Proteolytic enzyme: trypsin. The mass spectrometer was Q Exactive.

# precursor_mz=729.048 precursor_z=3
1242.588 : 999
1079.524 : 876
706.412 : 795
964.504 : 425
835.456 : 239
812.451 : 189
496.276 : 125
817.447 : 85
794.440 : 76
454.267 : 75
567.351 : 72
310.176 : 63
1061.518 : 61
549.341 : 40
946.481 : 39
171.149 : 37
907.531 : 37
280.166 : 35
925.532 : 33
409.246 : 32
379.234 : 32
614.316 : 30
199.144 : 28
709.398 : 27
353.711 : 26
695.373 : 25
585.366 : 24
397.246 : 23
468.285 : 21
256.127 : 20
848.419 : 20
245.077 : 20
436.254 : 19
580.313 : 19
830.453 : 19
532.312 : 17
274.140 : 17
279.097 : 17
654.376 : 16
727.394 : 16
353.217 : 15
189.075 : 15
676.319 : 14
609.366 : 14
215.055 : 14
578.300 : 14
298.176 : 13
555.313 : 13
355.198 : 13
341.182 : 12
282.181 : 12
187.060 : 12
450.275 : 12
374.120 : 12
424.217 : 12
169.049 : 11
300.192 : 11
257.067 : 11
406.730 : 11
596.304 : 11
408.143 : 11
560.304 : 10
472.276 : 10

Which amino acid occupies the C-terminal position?
Lysine, written K.

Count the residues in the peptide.
It has 20 residues.

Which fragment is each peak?
310.176	y2
409.246	y3
496.276	y4
609.366	y5
706.412	y6
353.711	y6²⁺
835.456	y7
964.504	y8
1079.524	y9
1242.588	y10
199.144	b2
300.192	b3
472.276	b5
585.366	b6
830.453	b9
817.447	y7-H2O
946.481	y8-H2O
1061.518	y9-H2O
848.419	y15-H2O²⁺
282.181	b3-H2O
353.217	b4-H2O
454.267	b5-H2O
567.351	b6-H2O
654.376	b7-H2O
812.451	b9-H2O
925.532	b10-H2O
171.149	a2
245.077	int(DE)
256.127	int(TAT-H2O)
274.140	int(TAT)
279.097	int(YD)
280.166	int(PLS-H2O)
298.176	int(PLS)
374.120	int(DEE)
397.246	int(PLSV)
408.143	int(YDE)
560.304	int(PLSVY)

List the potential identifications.
- VVTATISGTLYDEEPLSVYK | near certain

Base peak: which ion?
The annotation at m/z 1242.588 is y10, which stands for the last 10 residues (YDEEPLSVYK), charge 1+.

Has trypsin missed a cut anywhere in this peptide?
No, none.

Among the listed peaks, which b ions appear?
b2, b3, b5, b6 and b9.

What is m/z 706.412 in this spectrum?
The peak at m/z 706.412 is y6: the last 6 residues (PLSVYK), charge 1+.